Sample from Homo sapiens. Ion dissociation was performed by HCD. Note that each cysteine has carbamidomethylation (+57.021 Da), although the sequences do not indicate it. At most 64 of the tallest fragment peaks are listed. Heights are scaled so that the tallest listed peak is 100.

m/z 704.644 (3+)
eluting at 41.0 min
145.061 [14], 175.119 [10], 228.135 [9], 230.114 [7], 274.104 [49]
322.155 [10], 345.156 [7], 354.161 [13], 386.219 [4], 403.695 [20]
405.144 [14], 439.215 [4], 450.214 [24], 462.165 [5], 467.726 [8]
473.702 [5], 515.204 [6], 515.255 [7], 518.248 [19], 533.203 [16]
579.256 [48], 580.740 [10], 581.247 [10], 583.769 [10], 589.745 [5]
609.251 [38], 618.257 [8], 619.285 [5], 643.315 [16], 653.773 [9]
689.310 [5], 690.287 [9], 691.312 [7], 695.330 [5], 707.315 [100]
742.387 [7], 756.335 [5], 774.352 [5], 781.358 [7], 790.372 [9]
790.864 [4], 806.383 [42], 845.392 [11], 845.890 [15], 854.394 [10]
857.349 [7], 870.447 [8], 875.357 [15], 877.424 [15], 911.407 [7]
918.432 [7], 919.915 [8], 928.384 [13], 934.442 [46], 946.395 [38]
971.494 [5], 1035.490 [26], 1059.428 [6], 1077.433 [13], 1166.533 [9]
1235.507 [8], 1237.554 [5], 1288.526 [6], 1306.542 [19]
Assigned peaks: 145.061 -> b2 | 175.119 -> y1 | 228.135 -> internal VQ | 230.114 -> internal TGA | 274.104 -> b3 | 322.155 -> y2 | 345.156 -> y5-H2O(2+) | 354.161 -> y5(2+) | 403.695 -> y6(2+) | 405.144 -> b4 | 439.215 -> y7(2+) | 450.214 -> y3 | 462.165 -> b5 | 467.726 -> y8(2+) | 515.255 -> y4-CH4SO | 518.248 -> y9(2+) | 533.203 -> b6 | 579.256 -> y4 | 583.769 -> y10(2+) | 619.285 -> y11(2+) | 643.315 -> y5-CH4SO | 689.310 -> y5-H2O | 690.287 -> y5-NH3 | 695.330 -> y13-H2O(2+) | 707.315 -> y5 | 742.387 -> y6-CH4SO | 781.358 -> y15-H2O(2+) | 790.372 -> y15(2+) | 806.383 -> y6 | 845.392 -> y17-H2O(2+) | 845.890 -> y17-H2O(2+) 13C | 854.394 -> y17(2+) | 857.349 -> b10-H2O | 870.447 -> y8-CH4SO | 875.357 -> b10 | 877.424 -> y7 | 911.407 -> y18-NH3(2+) | 919.915 -> y18(2+) | 928.384 -> b11-H2O | 934.442 -> y8 | 946.395 -> b11 | 971.494 -> y9-CH4SO | 1035.490 -> y9 | 1059.428 -> b12-H2O | 1077.433 -> b12 | 1166.533 -> y10 | 1235.507 -> b14 | 1288.526 -> b15-H2O | 1306.542 -> b15
Ranked matches:
  SGEMGAGDGLAMTGAVQEQM[+15.9949]R (high)
Molecular formula: C82H138N26O33S3; Calculated monoisotopic mass: 2110.9082 Da; Cleavages seen: 16 of 20; From protein: CDC42 small effector protein 1 (CDC42SE1, Q9NRR8); Protein positions: 44-64; Protein's organism: Homo sapiens; Measured neutral mass: 2110.910 Da; Stretches of unproven order: S1-G2, G7-L10